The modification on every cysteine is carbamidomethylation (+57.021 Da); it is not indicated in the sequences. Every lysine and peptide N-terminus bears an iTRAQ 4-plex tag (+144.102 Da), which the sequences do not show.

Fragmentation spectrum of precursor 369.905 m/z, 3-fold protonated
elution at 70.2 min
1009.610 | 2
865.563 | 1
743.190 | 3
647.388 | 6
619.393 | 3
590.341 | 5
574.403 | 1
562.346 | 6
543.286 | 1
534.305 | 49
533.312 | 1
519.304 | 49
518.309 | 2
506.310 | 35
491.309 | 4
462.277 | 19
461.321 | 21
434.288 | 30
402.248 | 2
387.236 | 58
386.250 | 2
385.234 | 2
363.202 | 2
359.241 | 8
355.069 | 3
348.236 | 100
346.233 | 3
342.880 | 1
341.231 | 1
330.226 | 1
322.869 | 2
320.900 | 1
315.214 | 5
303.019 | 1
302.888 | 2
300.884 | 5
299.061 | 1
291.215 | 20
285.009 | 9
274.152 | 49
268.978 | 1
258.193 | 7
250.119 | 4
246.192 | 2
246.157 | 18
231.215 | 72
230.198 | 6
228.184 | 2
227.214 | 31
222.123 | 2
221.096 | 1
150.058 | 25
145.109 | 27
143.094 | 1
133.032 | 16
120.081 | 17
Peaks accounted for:
Imm-F 120.081
whole tag 145.109
a1 246.157
b1 274.152
y1 291.215
y2-H2O 330.226
y2 348.236
a2 359.241
b2 387.236
y3 461.321
a3 506.310
b3 534.305
y4 574.403
a4 619.393
b4 647.388
Peptide call: ELFLLGK [99%]
Theoretical neutral mass: 1106.6943 Da | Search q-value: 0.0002 | Measured neutral mass: 1106.693 Da

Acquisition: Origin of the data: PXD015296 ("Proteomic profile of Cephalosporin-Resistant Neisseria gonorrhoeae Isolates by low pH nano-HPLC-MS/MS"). Derived from Neisseria gonorrhoeae. Conditions of this sample: material: cells; medium: GC agar; time: 20 h growth; extract: whole-cell lysate, tryptic peptides; itraq channels: reference strain ATCC 49226 (114) and three cephalosporin-resistant clinical isolates (115, 116, 117). Proteolysis: trypsin. Instrument = Q Exactive.